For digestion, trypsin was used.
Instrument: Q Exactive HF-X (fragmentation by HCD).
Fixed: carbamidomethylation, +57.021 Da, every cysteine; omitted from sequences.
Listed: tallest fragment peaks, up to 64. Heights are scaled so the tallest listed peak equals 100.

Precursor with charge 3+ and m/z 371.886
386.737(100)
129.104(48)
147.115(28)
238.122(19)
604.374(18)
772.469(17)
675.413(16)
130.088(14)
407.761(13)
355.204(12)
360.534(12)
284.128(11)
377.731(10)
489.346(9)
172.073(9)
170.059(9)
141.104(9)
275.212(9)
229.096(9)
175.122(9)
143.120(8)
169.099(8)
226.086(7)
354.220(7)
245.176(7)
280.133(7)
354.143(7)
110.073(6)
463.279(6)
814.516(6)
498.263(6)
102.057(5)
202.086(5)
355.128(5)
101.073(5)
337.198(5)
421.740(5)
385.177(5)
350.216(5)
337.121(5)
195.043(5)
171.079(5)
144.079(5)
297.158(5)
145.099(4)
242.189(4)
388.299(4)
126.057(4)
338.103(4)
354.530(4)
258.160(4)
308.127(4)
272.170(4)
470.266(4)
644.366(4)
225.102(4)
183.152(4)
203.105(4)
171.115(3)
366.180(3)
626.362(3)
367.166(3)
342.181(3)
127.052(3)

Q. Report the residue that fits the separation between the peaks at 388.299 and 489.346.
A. Gap: 101.047 | Match: threonine (T) | Residue mass: 101.048

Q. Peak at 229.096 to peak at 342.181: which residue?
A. Here the gap is 113.085, a match for leucine or isoleucine (L/I) with its residue mass of 113.084.

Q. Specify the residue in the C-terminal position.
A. Lysine, symbol K.

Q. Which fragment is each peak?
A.
| m/z | ion |
|---|---|
| 386.737 | y7(2+) |
| 129.104 | y1-18 |
| 147.115 | y1 |
| 604.374 | y5 |
| 772.469 | y7 |
| 675.413 | y6 |
| 130.088 | y1-17 |
| 284.128 | internal PAD |
| 377.731 | y7-18(2+) |
| 489.346 | y4 |
| 172.073 | b2 |
| 141.104 | internal PA-28 |
| 275.212 | y2 |
| 229.096 | b3 |
| 143.120 | internal GI-28 |
| 169.099 | internal PA |
| 245.176 | y4(2+) |
| 463.279 | y9-17(2+) |
| 498.263 | internal PADTL |
| 385.177 | internal PADT |
| 144.079 | a2 |
| 242.189 | internal LK |
| 388.299 | y3 |
| 171.115 | internal GI |
| 626.362 | internal PADTLK |
| 342.181 | b4 |

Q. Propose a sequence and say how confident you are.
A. NGGIPADTLKK (almost certain, 99%)

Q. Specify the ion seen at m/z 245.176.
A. Identity of m/z 245.176: y4(2+) - the last 4 residues (TLKK), charge 2+.